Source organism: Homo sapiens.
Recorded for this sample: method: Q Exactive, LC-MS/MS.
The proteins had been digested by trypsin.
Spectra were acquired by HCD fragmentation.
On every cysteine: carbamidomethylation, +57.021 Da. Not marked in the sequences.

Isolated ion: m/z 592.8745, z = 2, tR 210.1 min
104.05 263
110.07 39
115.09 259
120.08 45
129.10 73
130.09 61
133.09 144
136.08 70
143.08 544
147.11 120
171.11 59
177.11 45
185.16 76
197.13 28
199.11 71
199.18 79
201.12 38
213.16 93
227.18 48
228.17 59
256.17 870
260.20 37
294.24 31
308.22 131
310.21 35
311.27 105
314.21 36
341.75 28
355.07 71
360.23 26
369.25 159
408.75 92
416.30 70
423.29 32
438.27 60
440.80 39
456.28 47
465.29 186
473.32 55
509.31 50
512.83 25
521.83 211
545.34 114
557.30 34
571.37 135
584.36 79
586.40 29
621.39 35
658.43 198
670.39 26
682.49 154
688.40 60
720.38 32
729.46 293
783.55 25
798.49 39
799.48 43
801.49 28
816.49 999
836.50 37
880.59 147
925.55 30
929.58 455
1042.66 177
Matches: {"(+43.01)-VLLSALERLK": "99%"}
Calculated monoisotopic mass: 1183.7289 Da | Precursor error: +4.7 ppm | Intensity explained: 71% | Bonds covered: 9 of 9 | Source protein: C-1-tetrahydrofolate synthase, cytoplasmic (MTHFD1, P11586) | Protein positions: 355-364 | Taxon: Homo sapiens | Residues whose order the peaks leave open: none
Peak annotations: a(1) at 115.09; y(1)-H2O at 129.10; y(1)-NH3 at 130.09; b(1) at 143.08; y(1) at 147.11; internal LL-CO at 199.18; internal LS at 201.12; internal LL at 227.18; a(2) at 228.17; b(2) at 256.17; y(2) at 260.20; internal LLS at 314.21; b(3) at 369.25; y(7)^2 at 408.75; y(3) at 416.30; b(4)-H2O at 438.27; b(4) at 456.28; y(8)^2 at 465.29; b(5)-H2O at 509.31; y(9)-H2O^2 at 512.83; y(9)^2 at 521.83; y(4) at 545.34; parent-NH3^2 at 584.36; y(5) at 658.43; y(6) at 729.46; y(7)-H2O at 798.49; y(7) at 816.49; b(8) at 925.55; y(8) at 929.58; y(9) at 1042.66